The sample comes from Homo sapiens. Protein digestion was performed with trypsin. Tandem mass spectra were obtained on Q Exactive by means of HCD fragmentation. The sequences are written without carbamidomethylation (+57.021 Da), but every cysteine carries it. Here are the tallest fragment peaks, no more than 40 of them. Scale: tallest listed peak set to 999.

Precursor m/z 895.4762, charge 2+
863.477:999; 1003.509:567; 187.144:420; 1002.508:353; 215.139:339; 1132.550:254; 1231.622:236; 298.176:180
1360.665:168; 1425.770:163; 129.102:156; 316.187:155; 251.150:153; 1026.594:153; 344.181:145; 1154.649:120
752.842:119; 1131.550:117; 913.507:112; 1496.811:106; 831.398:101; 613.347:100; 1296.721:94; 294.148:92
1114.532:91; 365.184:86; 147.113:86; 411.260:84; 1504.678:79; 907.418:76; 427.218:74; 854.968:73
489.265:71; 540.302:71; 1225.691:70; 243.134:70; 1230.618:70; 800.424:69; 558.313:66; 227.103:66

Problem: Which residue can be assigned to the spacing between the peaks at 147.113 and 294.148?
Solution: The match is methionine (M) with oxidation: gap 147.035, residue mass 147.035.

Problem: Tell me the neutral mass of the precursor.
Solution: 1788.938 Da [(m/z − 1.00728) × 2].

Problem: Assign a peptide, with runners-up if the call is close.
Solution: RVAGSVTELIQAAEAM[Oxidation]K (almost certain, 99%)

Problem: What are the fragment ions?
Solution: 129.102 is y1-H2O | 147.113 is y1 | 294.148 is y2 | 365.184 is y3 | 613.347 is b12 2+ | 800.424 is b8 | 863.477 is precursor-CH4SO 2+ | 913.507 is b9 | 1026.594 is b10 | 1154.649 is b11 | 1225.691 is b12 | 1296.721 is b13 | 1425.770 is b14 | 1496.811 is b15
Probably mixed in: TITLEVEPSDTIENVK/2 at m/z 894.47, with 215.139 is b2 | 316.187 is b3 | 489.265 is y4 | 558.313 is b5 | 1002.508 is y9 | 1131.550 is y10 | 1230.618 is y11